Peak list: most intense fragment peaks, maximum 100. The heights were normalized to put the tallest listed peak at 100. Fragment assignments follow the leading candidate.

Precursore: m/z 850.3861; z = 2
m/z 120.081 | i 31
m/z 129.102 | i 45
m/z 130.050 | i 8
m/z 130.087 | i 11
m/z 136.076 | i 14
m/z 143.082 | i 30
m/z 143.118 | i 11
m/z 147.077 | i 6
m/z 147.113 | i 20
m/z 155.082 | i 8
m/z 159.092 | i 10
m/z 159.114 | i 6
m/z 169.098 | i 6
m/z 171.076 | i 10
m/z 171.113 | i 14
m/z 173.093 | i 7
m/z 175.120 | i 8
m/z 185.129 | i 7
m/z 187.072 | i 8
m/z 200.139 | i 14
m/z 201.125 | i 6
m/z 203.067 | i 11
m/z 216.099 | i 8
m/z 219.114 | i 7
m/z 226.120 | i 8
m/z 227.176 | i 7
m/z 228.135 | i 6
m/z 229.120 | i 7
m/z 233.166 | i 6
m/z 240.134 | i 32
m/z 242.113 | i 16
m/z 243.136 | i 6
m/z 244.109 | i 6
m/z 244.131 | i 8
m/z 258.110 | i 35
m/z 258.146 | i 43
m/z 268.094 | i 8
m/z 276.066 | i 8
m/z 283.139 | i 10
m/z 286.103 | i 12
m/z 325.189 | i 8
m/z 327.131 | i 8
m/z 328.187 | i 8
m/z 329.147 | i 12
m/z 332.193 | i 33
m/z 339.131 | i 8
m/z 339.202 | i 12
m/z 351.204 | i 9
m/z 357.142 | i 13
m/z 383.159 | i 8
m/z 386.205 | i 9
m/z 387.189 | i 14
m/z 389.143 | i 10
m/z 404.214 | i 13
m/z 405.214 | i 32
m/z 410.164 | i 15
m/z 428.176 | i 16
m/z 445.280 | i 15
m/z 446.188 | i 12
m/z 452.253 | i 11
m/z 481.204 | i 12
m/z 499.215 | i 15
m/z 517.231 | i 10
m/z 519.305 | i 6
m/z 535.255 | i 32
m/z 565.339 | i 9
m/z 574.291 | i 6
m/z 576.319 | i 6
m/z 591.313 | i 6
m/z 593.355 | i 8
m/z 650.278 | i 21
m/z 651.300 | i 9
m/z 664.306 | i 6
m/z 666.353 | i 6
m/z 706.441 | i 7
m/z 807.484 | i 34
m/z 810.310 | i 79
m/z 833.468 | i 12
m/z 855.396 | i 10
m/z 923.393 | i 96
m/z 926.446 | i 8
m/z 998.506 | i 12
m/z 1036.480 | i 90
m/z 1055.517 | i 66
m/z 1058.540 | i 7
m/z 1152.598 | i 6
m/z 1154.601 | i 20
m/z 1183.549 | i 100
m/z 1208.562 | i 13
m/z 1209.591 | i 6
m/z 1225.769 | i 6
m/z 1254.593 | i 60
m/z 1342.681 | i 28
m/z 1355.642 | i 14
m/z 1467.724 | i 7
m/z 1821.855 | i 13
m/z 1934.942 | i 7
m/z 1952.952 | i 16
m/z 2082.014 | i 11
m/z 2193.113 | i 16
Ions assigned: 147.113 -> y1+ | 404.214 -> y3+ | 535.255 -> y4+ | 650.278 -> y5+ | 810.310 -> y6+ | 923.393 -> y7+ | 1036.480 -> y8+ | 1183.549 -> y9+ | 1254.593 -> y10+ | 1355.642 -> y11+ | 143.082 -> b2+ | 258.110 -> b3+ | 446.188 -> b5+ | 517.231 -> b6+ | 664.306 -> b7+ | 129.102 -> y1-H2O+ | 130.087 -> y1-NH3+ | 258.146 -> y2-H2O+ | 386.205 -> y3-H2O+ | 387.189 -> y3-NH3+ | 327.131 -> b4-H2O+ | 428.176 -> b5-H2O+ | 499.215 -> b6-H2O+ | 155.082 -> TA-H2O internal | 173.093 -> TA internal | 187.072 -> AD internal | 203.067 -> DS internal | 219.114 -> AF internal | 227.176 -> LL internal | 276.066 -> C(+57.02)D internal | 445.280 -> AFLL internal | 120.081 -> immonium F
Peptide call: AADSTAFLLC(+57.02)DMQEK
Estimated probability: 0.99
Other contenders: none
Mods: carbamidomethylation on C10 | Calculated monoisotopic mass: 1698.7593 Da | Precursor error: -1.0 ppm | Protein's organism: Nematostella vectensis | Observed mass: 1698.758 Da | Peptide ends: one end was not made by the enzyme | Residues whose order the peaks leave open: Q13-E14

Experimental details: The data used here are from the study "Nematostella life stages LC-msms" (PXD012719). Derived from Nematostella vectensis. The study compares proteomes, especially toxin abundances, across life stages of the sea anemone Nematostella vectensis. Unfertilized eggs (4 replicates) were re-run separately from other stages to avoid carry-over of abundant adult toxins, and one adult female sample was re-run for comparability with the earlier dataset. Eggs dejellied with cysteine; lysis in 8 M urea/ammonium bicarbonate, DTT/iodoacetamide, trypsin digestion, C18 StageTip desalting; nanoUHPLC 180-min gradient on 50 cm PepMap C18, Q Exactive Plus, data-dependent top-15 HCD. Protease used: trypsin. Where isotope peaks gave a fragment's charge, it was converted to its singly charged m/z.